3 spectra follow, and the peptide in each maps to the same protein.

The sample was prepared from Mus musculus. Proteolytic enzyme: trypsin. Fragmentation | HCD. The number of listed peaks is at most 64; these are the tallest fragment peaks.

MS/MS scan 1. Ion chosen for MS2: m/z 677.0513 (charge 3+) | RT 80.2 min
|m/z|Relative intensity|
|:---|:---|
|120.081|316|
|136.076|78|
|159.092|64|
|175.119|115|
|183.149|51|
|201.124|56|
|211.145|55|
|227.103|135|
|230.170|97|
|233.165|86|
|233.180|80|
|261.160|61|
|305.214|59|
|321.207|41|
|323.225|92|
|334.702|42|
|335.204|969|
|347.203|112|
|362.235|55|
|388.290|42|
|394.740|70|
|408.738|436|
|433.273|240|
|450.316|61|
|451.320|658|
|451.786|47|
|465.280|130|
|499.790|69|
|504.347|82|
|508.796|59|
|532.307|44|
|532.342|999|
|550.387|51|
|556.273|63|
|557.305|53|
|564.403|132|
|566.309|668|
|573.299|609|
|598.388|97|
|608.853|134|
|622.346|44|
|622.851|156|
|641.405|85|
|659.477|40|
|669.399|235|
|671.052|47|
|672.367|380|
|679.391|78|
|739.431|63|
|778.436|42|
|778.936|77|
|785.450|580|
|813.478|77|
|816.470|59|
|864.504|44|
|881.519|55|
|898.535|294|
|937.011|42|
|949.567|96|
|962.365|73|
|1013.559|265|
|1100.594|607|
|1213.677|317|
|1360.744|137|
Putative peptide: (+304.21)-GAVHFLSDILVPETAR (99%)
Assigned peaks: 120.081 Imm-F, 175.119 y1, 201.124 internal LS, 227.103 internal PE, 233.165 internal FL-CO, 261.160 internal FL, 305.214 cleaved tag, 335.204 b4^2, 347.203 y3, 362.235 b1, 408.738 b5^2, 433.273 b2, 465.280 b6^2, 499.790 b7-H2O^2, 504.347 a3, 508.796 b7^2, 532.342 b3, 556.273 y5-NH3, 557.305 b8-H2O^2, 566.309 b8^2, 573.299 y5, 622.851 b9^2, 641.405 a4, 669.399 b4, 671.052 precursor-H2O^3, 672.367 y6, 679.391 b10^2, 785.450 y7, 816.470 b5, 898.535 y8, 1013.559 y9, 1100.594 y10, 1213.677 y11, 1360.744 y12

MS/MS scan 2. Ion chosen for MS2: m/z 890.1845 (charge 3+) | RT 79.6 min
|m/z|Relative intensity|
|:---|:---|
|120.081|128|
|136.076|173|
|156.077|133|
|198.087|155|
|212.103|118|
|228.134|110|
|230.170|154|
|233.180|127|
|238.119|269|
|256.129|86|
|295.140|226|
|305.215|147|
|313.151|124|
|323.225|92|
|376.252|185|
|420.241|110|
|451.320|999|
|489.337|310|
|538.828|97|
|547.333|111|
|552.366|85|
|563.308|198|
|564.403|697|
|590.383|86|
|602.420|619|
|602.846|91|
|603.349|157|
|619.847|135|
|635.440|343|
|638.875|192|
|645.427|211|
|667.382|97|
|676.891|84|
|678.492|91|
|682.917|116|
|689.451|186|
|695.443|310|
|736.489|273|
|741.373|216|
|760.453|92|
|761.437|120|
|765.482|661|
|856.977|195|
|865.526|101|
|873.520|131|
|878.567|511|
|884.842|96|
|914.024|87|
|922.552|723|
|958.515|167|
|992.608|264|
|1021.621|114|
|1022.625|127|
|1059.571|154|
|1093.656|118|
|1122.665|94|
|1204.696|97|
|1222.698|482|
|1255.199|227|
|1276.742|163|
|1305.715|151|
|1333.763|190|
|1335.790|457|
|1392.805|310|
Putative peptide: (+304.21)-ALLYLNTEIGPGTVGETAIK(+304.21) (99%)
Assigned peaks: 136.076 Imm-Y, 212.103 internal GPG, 228.134 internal LN, 238.119 internal PGT-H2O, 256.129 internal PGT, 305.215 cleaved tag, 313.151 internal GPGT, 376.252 b1, 451.320 y1, 489.337 b2, 564.403 y2, 602.420 b3, 635.440 y3, 638.875 y10^2, 667.382 y11^2, 736.489 y4, 765.482 b4, 865.526 y5, 878.567 b5, 922.552 y6, 992.608 b6, 1021.621 y7, 1022.625 y7 iso1, 1093.656 b7, 1122.665 y8, 1204.696 b8-H2O, 1222.698 b8, 1276.742 y10, 1333.763 y11, 1335.790 b9, 1392.805 b10

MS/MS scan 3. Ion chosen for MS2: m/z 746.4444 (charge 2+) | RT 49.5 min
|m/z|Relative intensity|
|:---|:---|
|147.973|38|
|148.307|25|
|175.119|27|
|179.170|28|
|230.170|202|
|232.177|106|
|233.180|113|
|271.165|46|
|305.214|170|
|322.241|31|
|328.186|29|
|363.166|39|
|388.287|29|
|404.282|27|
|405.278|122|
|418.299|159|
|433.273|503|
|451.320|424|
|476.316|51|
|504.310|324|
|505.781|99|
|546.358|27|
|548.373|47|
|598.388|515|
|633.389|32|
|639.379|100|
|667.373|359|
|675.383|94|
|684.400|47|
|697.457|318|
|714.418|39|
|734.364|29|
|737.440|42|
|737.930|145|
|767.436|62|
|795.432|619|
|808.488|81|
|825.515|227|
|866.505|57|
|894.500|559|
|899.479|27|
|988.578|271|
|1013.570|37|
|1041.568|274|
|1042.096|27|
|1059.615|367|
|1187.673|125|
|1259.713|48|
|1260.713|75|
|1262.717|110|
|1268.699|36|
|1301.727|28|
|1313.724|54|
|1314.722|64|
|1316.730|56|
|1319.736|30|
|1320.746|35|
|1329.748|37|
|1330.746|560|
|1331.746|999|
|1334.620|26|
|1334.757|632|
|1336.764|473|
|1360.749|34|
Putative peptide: (+304.21)-QAYQVFK(+304.21) (99%)
Assigned peaks: 305.214 cleaved tag, 363.166 internal AYQ, 405.278 a1, 433.273 b1, 451.320 y1, 476.316 a2, 504.310 b2, 598.388 y2, 639.379 a3, 667.373 b3, 697.457 y3, 737.440 precursor-H2O^2, 737.930 precursor-NH3^2, 767.436 a4, 795.432 b4, 808.488 y4-NH3, 825.515 y4, 866.505 a5, 894.500 b5, 988.578 y5, 1013.570 a6, 1041.568 b6, 1059.615 y6

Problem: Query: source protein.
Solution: LanC-like protein 2 (Lancl2, Q9JJK2).

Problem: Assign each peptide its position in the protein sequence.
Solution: ALLYLNTEIGPGTVGETAIK (206-225), QAYQVFK (333-339), GAVHFLSDILVPETAR (423-438).

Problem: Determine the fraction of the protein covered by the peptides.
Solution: covered=43; length=450 residues; coverage=10%